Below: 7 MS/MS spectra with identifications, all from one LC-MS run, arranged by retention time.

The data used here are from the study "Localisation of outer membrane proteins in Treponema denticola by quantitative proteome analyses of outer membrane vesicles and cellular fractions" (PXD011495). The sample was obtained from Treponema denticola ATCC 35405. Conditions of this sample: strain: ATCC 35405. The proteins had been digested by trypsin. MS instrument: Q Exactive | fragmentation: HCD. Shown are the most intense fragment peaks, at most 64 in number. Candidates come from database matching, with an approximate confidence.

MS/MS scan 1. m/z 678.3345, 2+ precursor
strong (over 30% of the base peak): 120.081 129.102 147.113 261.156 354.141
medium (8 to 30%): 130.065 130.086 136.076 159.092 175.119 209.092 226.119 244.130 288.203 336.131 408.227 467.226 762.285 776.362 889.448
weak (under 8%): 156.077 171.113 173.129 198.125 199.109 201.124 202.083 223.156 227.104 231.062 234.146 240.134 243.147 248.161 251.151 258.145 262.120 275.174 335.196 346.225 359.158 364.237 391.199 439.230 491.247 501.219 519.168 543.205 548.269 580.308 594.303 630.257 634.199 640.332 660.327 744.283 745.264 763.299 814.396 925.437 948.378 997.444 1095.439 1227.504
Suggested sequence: SEHIIPMGSQEK
Assignment confidence: very high
Close rivals: none
Precursor mass error: -0.5 ppm
Bond coverage: 6 of 11
Precursor neutral mass: 1354.654 Da
Interpreted peaks:
m/z 147.113: y(1)
m/z 491.247: y(4)
m/z 548.269: y(5)
m/z 776.362: y(7)
m/z 889.448: y(8)
m/z 354.141: b(3)
m/z 467.226: b(4)
m/z 580.308: b(5)
m/z 129.102: y(1)-H2O
m/z 130.086: y(1)-NH3
m/z 258.145: y(2)-H2O
m/z 336.131: b(3)-H2O
m/z 439.230: a(4)
m/z 364.237: int. HII
m/z 630.257: int. PMGSQE
Probable second peptide in the scan: KDDSNSDWFNK (2+), giving b(2) 244.130, y(2) 261.156, b(3) 359.158, y(3) 408.227, y(4) 594.303, y(8) 997.444, b(9) 1095.439

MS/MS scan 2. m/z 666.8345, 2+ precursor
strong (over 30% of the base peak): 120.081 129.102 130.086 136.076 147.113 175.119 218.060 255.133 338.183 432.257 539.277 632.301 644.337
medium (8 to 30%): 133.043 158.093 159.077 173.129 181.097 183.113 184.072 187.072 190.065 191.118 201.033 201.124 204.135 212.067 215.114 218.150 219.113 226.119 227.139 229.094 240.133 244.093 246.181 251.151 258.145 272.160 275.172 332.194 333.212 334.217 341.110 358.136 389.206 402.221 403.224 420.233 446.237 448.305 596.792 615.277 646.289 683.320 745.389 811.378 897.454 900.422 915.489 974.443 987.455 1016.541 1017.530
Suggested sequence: GC(cam)VTGLIGENGAGK
Assignment confidence: very high
Close rivals: none
Precursor mass error: +3.1 ppm
Bond coverage: 10 of 13
Precursor neutral mass: 1331.654 Da
Interpreted peaks:
m/z 147.113: y(1)
m/z 204.135: y(2)
m/z 275.172: y(3)
m/z 332.194: y(4)
m/z 446.237: y(5)
m/z 632.301: y(7)
m/z 745.389: y(8)
m/z 915.489: y(10)
m/z 1016.541: y(11)
m/z 218.060: b(2)
m/z 129.102: y(1)-H2O
m/z 130.086: y(1)-NH3
m/z 258.145: y(3)-NH3
m/z 615.277: y(7)-NH3
m/z 190.065: a(2)
m/z 272.160: int. TGL
m/z 358.136: int. GENG
m/z 133.043: immonium C(cam)

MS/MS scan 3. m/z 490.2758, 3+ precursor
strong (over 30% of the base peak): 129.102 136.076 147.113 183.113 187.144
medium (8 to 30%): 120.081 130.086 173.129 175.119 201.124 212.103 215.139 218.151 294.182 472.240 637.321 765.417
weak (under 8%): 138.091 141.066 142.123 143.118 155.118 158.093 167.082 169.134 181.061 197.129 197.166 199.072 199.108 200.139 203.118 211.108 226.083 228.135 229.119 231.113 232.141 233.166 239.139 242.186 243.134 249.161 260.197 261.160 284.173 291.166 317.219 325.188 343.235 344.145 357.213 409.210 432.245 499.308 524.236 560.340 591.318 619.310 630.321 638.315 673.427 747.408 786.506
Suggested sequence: EVENPNLIKDVAK
Assignment confidence: high
Close rivals: none
Precursor mass error: +8.3 ppm
Bond coverage: 9 of 12
Precursor neutral mass: 1467.806 Da
Interpreted peaks:
m/z 147.113: y(1)
m/z 218.151: y(2)
m/z 317.219: y(3)
m/z 432.245: y(4)
m/z 560.340: y(5)
m/z 673.427: y(6)
m/z 786.506: y(7)
m/z 499.308: y(9)^2
m/z 229.119: b(2)
m/z 129.102: y(1)-H2O
m/z 130.086: y(1)-NH3
m/z 200.139: y(2)-H2O
m/z 211.108: b(2)-H2O
m/z 201.124: a(2)

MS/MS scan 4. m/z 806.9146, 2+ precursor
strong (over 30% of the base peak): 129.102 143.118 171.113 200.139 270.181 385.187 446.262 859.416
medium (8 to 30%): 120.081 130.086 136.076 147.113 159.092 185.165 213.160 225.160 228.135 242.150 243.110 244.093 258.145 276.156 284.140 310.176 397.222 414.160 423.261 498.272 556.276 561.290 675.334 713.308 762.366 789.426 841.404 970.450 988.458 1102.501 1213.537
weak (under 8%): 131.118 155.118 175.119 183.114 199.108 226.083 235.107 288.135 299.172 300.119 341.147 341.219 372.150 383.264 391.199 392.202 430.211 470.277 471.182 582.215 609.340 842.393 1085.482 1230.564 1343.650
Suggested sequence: GIVIQNEPSNDGLEK
Assignment confidence: very high
Close rivals: none
Precursor mass error: +2.6 ppm
Bond coverage: 12 of 14
Precursor neutral mass: 1611.815 Da
Interpreted peaks:
m/z 147.113: y(1)
m/z 276.156: y(2)
m/z 446.262: y(4)
m/z 561.290: y(5)
m/z 675.334: y(6)
m/z 762.366: y(7)
m/z 859.416: y(8)
m/z 430.211: y(8)^2
m/z 988.458: y(9)
m/z 1102.501: y(10)
m/z 1230.564: y(11)
m/z 1343.650: y(12)
m/z 171.113: b(2)
m/z 270.181: b(3)
m/z 383.264: b(4)
m/z 129.102: y(1)-H2O
m/z 130.086: y(1)-NH3
m/z 258.145: y(2)-H2O
m/z 841.404: y(8)-H2O
m/z 842.393: y(8)-NH3
m/z 970.450: y(9)-H2O
m/z 1085.482: y(10)-NH3
m/z 1213.537: y(11)-NH3
m/z 143.118: a(2)
m/z 185.165: int. IV-CO
m/z 213.160: int. IV
m/z 226.083: int. NE-H2O
m/z 242.150: int. IQ
m/z 243.110: int. QN
m/z 244.093: int. NE
m/z 341.147: int. NEP
m/z 341.219: int. VIQ
m/z 372.150: int. QNE
m/z 414.160: int. PSND
m/z 471.182: int. PSNDG

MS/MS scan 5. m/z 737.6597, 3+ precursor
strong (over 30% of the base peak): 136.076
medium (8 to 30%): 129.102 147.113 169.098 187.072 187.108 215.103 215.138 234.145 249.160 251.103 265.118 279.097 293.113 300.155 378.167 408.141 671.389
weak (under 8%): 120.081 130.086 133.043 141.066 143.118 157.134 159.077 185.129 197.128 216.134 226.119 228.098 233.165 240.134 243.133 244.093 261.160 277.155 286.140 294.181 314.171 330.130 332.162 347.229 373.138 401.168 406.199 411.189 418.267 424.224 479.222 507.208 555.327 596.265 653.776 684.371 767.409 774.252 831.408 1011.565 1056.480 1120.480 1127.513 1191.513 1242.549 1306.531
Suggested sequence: VDYEIADVDAC(cam)EM(ox)EHAISK
Assignment confidence: very high
Close rivals: none
Precursor mass error: +2.9 ppm
Bond coverage: 13 of 18
Precursor neutral mass: 2209.957 Da
Interpreted peaks:
m/z 147.113: y(1)
m/z 234.145: y(2)
m/z 347.229: y(3)
m/z 418.267: y(4)
m/z 555.327: y(5)
m/z 684.371: y(6)
m/z 831.408: y(7)
m/z 1120.480: y(9)
m/z 1191.513: y(10)
m/z 596.265: y(10)^2
m/z 1306.531: y(11)
m/z 653.776: y(11)^2
m/z 215.103: b(2)
m/z 378.167: b(3)
m/z 507.208: b(4)
m/z 129.102: y(1)-H2O
m/z 130.086: y(1)-NH3
m/z 216.134: y(2)-H2O
m/z 767.409: y(7)-CH4SO
m/z 1056.480: y(9)-CH4SO
m/z 1127.513: y(10)-CH4SO
m/z 1242.549: y(11)-CH4SO
m/z 187.108: a(2)
m/z 157.134: int. IA-CO
m/z 159.077: int. AD-CO
m/z 185.129: int. IA
m/z 187.072: int. AD
m/z 215.138: int. EI-CO
m/z 243.133: int. EI
m/z 251.103: int. DY-CO
m/z 265.118: int. YE-CO
m/z 279.097: int. DY
m/z 286.140: int. ADV
m/z 293.113: int. YE
m/z 300.155: int. IAD
m/z 314.171: int. EIA
m/z 330.130: int. DVD
m/z 401.168: int. ADVD
m/z 406.199: int. YEI
m/z 408.141: int. DYE
m/z 133.043: immonium C(cam)
m/z 136.076: immonium Y

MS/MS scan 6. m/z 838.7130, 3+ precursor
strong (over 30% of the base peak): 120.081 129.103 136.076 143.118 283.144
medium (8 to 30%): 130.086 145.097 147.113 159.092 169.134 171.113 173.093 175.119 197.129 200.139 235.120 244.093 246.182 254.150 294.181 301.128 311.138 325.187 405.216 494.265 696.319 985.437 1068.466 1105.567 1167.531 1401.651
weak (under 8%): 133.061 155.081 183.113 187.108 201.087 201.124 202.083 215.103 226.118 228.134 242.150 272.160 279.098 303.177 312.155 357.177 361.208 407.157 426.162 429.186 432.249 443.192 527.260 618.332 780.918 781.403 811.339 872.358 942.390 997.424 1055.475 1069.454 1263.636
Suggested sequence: FYDQLSNSASPHVAWDSDAEFK
Assignment confidence: very high
Close rivals: none
Precursor mass error: +1.4 ppm
Bond coverage: 11 of 21
Precursor neutral mass: 2513.117 Da
Interpreted peaks:
m/z 147.113: y(1)
m/z 294.181: y(2)
m/z 494.265: y(4)
m/z 696.319: y(6)
m/z 811.339: y(7)
m/z 997.424: y(8)
m/z 1068.466: y(9)
m/z 1167.531: y(10)
m/z 1401.651: y(12)
m/z 311.138: b(2)
m/z 426.162: b(3)
m/z 129.103: y(1)-H2O
m/z 130.086: y(1)-NH3
m/z 405.216: y(3)-H2O
m/z 283.144: a(2)
m/z 143.118: int. VA-CO
m/z 171.113: int. VA
m/z 173.093: int. AE-CO
m/z 183.113: int. LS-H2O
m/z 201.087: int. AE
m/z 201.124: int. LS
m/z 202.083: int. SN
m/z 235.120: int. PH
m/z 242.150: int. QL
m/z 244.093: int. DQ
m/z 279.098: int. YD
m/z 357.177: int. DQL
m/z 407.157: int. YDQ
m/z 120.081: immonium F
m/z 136.076: immonium Y
m/z 159.092: immonium W

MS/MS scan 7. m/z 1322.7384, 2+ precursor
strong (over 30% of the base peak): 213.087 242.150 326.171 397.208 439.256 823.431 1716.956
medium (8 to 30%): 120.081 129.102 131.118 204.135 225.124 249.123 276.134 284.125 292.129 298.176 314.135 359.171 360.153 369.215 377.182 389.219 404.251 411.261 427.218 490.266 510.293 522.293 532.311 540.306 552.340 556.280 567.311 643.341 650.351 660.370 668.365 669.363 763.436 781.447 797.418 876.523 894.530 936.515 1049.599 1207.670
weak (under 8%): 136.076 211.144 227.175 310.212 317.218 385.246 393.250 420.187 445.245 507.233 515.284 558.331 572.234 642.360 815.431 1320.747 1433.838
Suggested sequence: IQFTPDLLPADLIGTLIYQQSIGK
Assignment confidence: very high
Close rivals: none
Precursor mass error: +3.7 ppm
Bond coverage: 16 of 23
Precursor neutral mass: 2643.462 Da
Interpreted peaks:
m/z 204.135: y(2)
m/z 317.218: y(3)
m/z 404.251: y(4)
m/z 532.311: y(5)
m/z 660.370: y(6)
m/z 823.431: y(7)
m/z 936.515: y(8)
m/z 1049.599: y(9)
m/z 1207.670: y(11)
m/z 1320.747: y(12)
m/z 1433.838: y(13)
m/z 1716.956: y(16)
m/z 242.150: b(2)
m/z 389.219: b(3)
m/z 490.266: b(4)
m/z 815.431: b(7)
m/z 129.102: y(1)-H2O
m/z 515.284: y(5)-NH3
m/z 642.360: y(6)-H2O
m/z 643.341: y(6)-NH3
m/z 225.124: b(2)-NH3
m/z 797.418: b(7)-H2O
m/z 284.125: int. PAD
m/z 314.135: int. TPD
m/z 326.171: int. PDL
m/z 359.171: int. QFT-H2O
m/z 377.182: int. QFT
m/z 385.246: int. LIGT
m/z 397.208: int. LPAD
m/z 420.187: int. YQQ
m/z 427.218: int. TPDL
m/z 439.256: int. PDLL
m/z 510.293: int. PADLI
m/z 567.311: int. PADLIG
m/z 120.081: immonium F
m/z 136.076: immonium Y